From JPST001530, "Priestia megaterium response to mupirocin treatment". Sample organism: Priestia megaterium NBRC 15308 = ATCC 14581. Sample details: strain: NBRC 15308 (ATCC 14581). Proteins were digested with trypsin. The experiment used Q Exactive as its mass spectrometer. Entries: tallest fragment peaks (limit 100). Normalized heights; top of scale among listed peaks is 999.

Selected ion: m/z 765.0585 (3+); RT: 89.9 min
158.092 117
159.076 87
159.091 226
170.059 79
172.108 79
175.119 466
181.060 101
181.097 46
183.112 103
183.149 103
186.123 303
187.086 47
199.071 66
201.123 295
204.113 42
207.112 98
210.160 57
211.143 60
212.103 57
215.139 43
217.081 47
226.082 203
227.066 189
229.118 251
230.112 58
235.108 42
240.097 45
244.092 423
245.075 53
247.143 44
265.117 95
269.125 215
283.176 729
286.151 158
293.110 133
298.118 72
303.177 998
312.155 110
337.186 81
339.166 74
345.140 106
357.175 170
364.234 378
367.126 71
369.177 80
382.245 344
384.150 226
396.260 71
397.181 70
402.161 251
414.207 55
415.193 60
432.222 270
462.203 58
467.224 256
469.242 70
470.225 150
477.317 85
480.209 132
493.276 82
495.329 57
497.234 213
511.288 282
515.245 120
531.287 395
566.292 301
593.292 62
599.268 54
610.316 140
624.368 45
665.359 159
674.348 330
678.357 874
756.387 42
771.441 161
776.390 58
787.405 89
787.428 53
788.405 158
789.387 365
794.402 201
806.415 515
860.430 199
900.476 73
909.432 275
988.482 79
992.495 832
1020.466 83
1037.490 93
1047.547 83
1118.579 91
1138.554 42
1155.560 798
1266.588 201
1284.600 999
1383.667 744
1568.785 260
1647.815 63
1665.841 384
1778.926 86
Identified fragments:
* 175.119 = y1
* 303.177 = y2
* 432.222 = y3
* 531.287 = y4
* 678.357 = y5
* 806.415 = y6
* 992.495 = y7
* 1155.560 = y8
* 1284.600 = y9
* 1383.667 = y10
* 756.387 = y11^2
* 1568.785 = y12
* 1665.841 = y13
* 1778.926 = y14
* 1118.579 = y18^2
* 159.076 = b2
* 402.161 = b4
* 515.245 = b5
* 158.092 = y1-NH3
* 286.151 = y2-NH3
* 414.207 = y3-H2O
* 415.193 = y3-NH3
* 788.405 = y6-H2O
* 789.387 = y6-NH3
* 1266.588 = y9-H2O
* 776.390 = y12-NH3^2
* 1647.815 = y13-H2O
* 269.125 = b3-H2O
* 384.150 = b4-H2O
* 497.234 = b5-H2O
* 610.316 = b6-H2O
* 183.149 = int(LP-CO)
* 186.123 = int(GK)
* 211.143 = int(LP)
* 212.103 = int(TQ-H2O)
* 229.118 = int(DI)
* 230.112 = int(TQ)
* 244.092 = int(QD)
* 247.143 = int(FV)
* 265.117 = int(EY-CO)
* 283.176 = int(PGK)
* 293.110 = int(EY)
* 345.140 = int(TQD)
* 357.175 = int(QDI)
* 382.245 = int(PGKV)
* 396.260 = int(LPGK)
* 511.288 = int(PGKVE)
* 674.348 = int(PGKVEY)
* 159.091 = Imm-W
Candidate: GTQDILPGKVEYWQFVEQR (confidence 99%)
Mods: none
Bonds covered: 17 of 18
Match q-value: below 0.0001
Protein match: Histidine--tRNA ligase (hisS, A0A0B6AK36)
Protein positions: 8-26
Organism: Priestia megaterium
Measured neutral mass: 2292.154 Da
Probably co-isolated: LSEDTLAYEAYQDEVVYER/3 at m/z 765.02, with b2 201.123, y3 467.224, y4 566.292, y5 665.359, y6 794.402, y7 909.432, y8 1037.490